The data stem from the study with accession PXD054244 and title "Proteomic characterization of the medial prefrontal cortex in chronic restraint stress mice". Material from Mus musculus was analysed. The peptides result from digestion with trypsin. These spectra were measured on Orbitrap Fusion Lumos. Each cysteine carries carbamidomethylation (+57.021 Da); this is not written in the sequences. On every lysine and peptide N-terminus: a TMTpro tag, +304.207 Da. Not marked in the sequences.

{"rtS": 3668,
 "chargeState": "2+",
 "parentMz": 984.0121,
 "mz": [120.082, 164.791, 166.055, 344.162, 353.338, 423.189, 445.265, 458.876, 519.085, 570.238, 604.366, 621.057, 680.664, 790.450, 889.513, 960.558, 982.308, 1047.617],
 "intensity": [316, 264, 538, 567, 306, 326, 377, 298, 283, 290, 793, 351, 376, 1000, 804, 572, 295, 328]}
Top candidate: ALDWVASANLLDDIM(ox) (90%)
PTMs: oxidation on M15; Theoretical neutral mass: 1966.0042 Da; Matched intensity: 53%; Backbone bonds with an ion: 5 of 14; Species: Mus musculus
Fragment annotation: b_4+ at 790.450 | b_5+ at 889.513 | b_3+ at 604.366 | b_6+ at 960.558 | ASAN internal at 344.162 | y_1+ at 166.055